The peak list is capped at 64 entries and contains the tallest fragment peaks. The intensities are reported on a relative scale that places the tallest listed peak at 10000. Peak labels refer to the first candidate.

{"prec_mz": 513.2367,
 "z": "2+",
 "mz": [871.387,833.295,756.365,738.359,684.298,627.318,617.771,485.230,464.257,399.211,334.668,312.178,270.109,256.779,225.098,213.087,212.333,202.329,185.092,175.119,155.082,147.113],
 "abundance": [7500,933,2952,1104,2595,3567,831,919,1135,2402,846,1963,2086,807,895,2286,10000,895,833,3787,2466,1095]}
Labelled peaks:
mz,ion
871.387,y7
175.119,y1
627.318,y5
756.365,y6
155.082,b2
399.211,y3
213.087,internal PD
270.109,b3
312.178,y2
738.359,y6-H2O
225.098,internal SH
185.092,internal PD-CO
Peptide matches: {"GPDEDLSHR": "99%"}
Modified residues: none
Chemical formula: C41H64N14O17
Calculated monoisotopic mass: 1024.4574 Da
Error: +1.4 ppm
Bonds covered: 6 of 8
Neutral mass: 1024.459 Da

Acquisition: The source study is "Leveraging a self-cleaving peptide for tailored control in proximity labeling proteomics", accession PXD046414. This one is from Homo sapiens. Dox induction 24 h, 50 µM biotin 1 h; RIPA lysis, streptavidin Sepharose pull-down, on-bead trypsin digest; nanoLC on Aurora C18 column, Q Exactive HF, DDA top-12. The sample: material: cells; extract: streptavidin pull-down of biotinylated proteins. The protein sample was treated with trypsin for digestion. Instrument = Q Exactive HF. Multiply charged fragments may be listed at their singly charged m/z, since the data were charge-deconvoluted.